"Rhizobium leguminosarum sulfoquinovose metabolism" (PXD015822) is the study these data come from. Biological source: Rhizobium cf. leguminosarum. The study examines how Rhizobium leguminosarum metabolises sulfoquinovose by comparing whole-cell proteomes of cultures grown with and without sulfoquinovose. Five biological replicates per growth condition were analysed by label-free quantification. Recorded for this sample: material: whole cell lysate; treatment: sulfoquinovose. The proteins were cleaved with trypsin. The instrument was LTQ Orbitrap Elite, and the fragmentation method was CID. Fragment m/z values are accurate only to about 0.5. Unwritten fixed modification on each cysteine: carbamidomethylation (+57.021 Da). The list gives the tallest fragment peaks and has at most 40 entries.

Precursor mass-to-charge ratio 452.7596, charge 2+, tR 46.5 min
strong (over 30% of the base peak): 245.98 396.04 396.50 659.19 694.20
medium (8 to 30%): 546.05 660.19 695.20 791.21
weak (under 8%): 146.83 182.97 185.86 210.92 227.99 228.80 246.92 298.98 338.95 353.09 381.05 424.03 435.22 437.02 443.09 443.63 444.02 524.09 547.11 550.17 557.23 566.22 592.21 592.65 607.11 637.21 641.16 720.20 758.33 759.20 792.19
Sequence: LPGIYDVK
Estimated probability: 0.99
Modified residues: none
Elemental formula: C43H69N9O12
Calculated mass: 903.5066 Da
Matched intensity: 77%
Bonds covered: 6 of 7
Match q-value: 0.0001
Neutral mass: 903.505 Da
Residues the ladder does not order: Y5-D6
Annotation:
* 146.83 = y1
* 182.97 = a2
* 210.92 = b2
* 227.99 = y2-H2O
* 245.98 = y2
* 353.09 = a4
* 381.05 = b4
* 396.04 = y7^2
* 443.63 = precursor-H2O^2
* 524.09 = y4
* 637.21 = y5
* 641.16 = b6-H2O
* 659.19 = b6
* 660.19 = b6 M+1
* 694.20 = y6
* 695.20 = y6 M+1
* 758.33 = b7
* 791.21 = y7
* 792.19 = y7 M+1